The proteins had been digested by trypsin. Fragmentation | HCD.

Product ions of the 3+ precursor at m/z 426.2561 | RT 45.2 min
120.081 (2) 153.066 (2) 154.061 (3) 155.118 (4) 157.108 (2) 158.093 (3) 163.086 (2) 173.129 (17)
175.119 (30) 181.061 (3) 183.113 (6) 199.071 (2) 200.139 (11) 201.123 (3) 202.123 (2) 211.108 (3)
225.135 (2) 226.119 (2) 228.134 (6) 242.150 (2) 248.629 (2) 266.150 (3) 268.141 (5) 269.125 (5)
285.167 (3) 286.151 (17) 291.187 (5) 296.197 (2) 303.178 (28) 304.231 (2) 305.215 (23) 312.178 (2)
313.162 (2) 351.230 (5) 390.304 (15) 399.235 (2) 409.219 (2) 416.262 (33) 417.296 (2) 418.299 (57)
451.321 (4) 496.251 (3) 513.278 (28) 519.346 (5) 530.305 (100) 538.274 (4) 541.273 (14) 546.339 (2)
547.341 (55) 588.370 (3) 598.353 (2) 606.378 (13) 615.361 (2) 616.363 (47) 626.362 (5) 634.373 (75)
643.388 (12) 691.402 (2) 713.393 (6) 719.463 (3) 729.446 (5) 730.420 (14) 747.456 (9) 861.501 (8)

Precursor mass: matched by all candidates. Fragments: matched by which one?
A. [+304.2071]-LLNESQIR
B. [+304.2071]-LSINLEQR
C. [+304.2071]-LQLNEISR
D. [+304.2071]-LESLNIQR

D, sequence [+304.2071]-LESLNIQR.

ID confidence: firm
Assigned peaks:
- y(4), 530.305
- b(3), 634.373
- b(1), 418.299
- b(2), 547.341
- b(3)-H2O, 616.363
- y(3), 416.262
- y(1), 175.119
- y(2), 303.178
- y(4)-NH3, 513.278
- intact tag, 305.215
- y(2)-NH3, 286.151
- int. SL-CO, 173.129
- a(1), 390.304
- y(6), 730.420
- a(3), 606.378
- y(5), 643.388
- int. LN-CO, 200.139
- b(4), 747.456
- b(5), 861.501
- int. LN, 228.134
- y(6)-NH3, 713.393
- int. SL-H2O, 183.113
- b(4)-H2O, 729.446
- y(5)-NH3, 626.362
- a(2), 519.346
- int. SL, 201.123
- y(1)-NH3, 158.093
- a(4), 719.463
- y(2)-H2O, 285.167
- y(3)-NH3, 399.235
- int. IQ, 242.150
- y(1)-H2O, 157.108